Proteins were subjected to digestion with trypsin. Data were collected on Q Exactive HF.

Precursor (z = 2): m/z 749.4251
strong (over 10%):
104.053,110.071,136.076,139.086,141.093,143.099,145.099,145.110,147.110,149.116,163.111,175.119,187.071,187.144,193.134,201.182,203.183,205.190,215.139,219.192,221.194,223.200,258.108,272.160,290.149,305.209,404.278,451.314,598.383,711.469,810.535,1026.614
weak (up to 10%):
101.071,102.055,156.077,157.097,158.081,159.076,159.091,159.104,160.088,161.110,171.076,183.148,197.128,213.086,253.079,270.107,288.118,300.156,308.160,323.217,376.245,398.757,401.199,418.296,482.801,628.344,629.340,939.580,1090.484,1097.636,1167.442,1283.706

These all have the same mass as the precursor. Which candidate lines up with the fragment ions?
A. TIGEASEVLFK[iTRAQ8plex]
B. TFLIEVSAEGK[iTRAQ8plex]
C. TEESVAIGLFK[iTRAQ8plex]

A. How many b and y ions does each candidate match? 11 for A, 1 for B and 3 for C.

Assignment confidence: near certain, 99%
Identified fragments: 187.144 a2 | 451.314 y1 | 598.383 y2 | 711.469 y3 | 305.209 tag ion | 215.139 b2 | 258.108 int(GEA) | 810.535 y4 | 1026.614 y6 | 272.160 b3 | 1283.706 y9 | 102.055 imm E | 270.107 int(EAS-H2O) | 939.580 y5 | 401.199 b4 | 1097.636 y7 | 300.156 int(IGE) | 288.118 int(EAS) | 197.128 b2-H2O